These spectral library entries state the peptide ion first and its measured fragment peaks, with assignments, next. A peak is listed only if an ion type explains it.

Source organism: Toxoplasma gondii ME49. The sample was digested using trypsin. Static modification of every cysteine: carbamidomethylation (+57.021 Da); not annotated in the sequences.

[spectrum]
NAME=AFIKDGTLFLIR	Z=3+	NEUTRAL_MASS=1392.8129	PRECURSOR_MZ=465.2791
m/e,rel_int,annotation
175.119,0.276,y1+
191.118,0.515,a2+
219.113,0.224,b2+
233.165,0.176,internal FI-CO
242.186,0.075,internal IK
244.130,0.059,internal KD
261.160,0.139,internal FI
274.681,0.107,y4++
288.202,0.299,y2+
332.197,0.065,b3+
358.192,0.131,b7-H2O++
401.249,0.070,y7-H2O++
401.287,0.963,y3+
497.272,0.070,b9++
531.817,0.369,y9++
548.355,1.000,y4+
588.361,0.199,y10++
661.438,0.138,y5+
715.376,0.311,b7-H2O+
733.388,0.366,b7+
819.509,0.086,y7+
828.463,0.097,b8-H2O+
846.472,0.149,b8+
934.537,0.295,y8+
993.547,0.061,b9+
Chance of being right: 99%

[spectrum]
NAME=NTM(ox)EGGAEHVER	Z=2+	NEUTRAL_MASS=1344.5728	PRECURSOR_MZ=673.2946
m/e,rel_int,annotation
175.119,0.438,y1+
188.103,0.153,a2+
216.098,0.136,b2+
249.090,0.091,internal TM(ox)
277.085,0.090,internal M(ox)E
304.161,0.163,y2+
345.123,0.083,b3-H2O+
363.133,0.203,b3+
403.229,0.136,y3+
492.175,0.088,b4+
540.287,0.230,y4+
557.235,0.118,y10-NH3++
565.748,0.356,y10++
607.266,0.116,y11-H2O++
616.272,0.220,y11++
641.293,0.548,parent-CH4SO++
664.289,1.000,parent-H2O++
664.782,0.415,parent-NH3++
740.369,0.086,y6+
797.391,0.173,y7+
854.411,0.551,y8+
965.444,0.129,y9-H2O+
983.453,0.603,y9+
1066.489,0.118,y10-CH4SO+
1130.493,0.210,y10+
Chance of being right: 99%

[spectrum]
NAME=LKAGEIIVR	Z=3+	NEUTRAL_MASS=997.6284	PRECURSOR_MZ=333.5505
m/e,rel_int,annotation
175.119,0.146,y1+
194.139,0.102,y3++
257.161,0.101,y2-NH3+
274.187,0.626,y2+
371.192,0.103,internal AGEI
386.203,0.122,internal KAGE
387.272,1.000,y3+
443.279,0.101,y8++
481.277,0.082,b5-H2O+
499.287,0.401,b5+
500.357,0.186,y4+
584.380,0.060,a6+
612.371,0.269,b6+
686.422,0.068,y6+
757.457,0.138,y7+
Chance of being right: 99%

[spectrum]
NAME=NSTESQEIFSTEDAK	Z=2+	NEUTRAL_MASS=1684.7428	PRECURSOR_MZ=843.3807
m/e,rel_int,annotation
147.113,0.135,y1+
174.088,0.158,a2+
202.083,0.323,b2+
218.150,0.229,y2+
231.099,0.125,internal TE
285.119,0.153,b3-H2O+
345.140,0.128,internal ESQ
462.219,0.171,y4+
563.267,0.120,y5+
650.299,0.542,y6+
776.307,0.143,b7+
797.368,1.000,y7+
910.453,0.589,y8+
1039.495,0.513,y9+
1167.555,0.314,y10+
1254.583,0.795,y11+
1383.627,0.299,y12+
Chance of being right: 99%

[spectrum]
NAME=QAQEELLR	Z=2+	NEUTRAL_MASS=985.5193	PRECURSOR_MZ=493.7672
m/e,rel_int,annotation
172.108,0.071,a2+
175.119,0.233,y1+
182.092,0.080,b2-H2O+
183.077,0.117,b2-NH3+
200.103,0.091,b2+
288.203,0.141,y2+
311.135,0.236,b3-NH3+
385.213,0.135,y6-H2O++
484.761,1.000,parent-H2O++
485.250,0.153,parent-NH3++
530.330,0.278,y4+
659.372,0.338,y5+
770.403,0.083,y6-NH3+
787.428,0.292,y6+
794.401,0.053,b7-H2O+
Chance of being right: 99%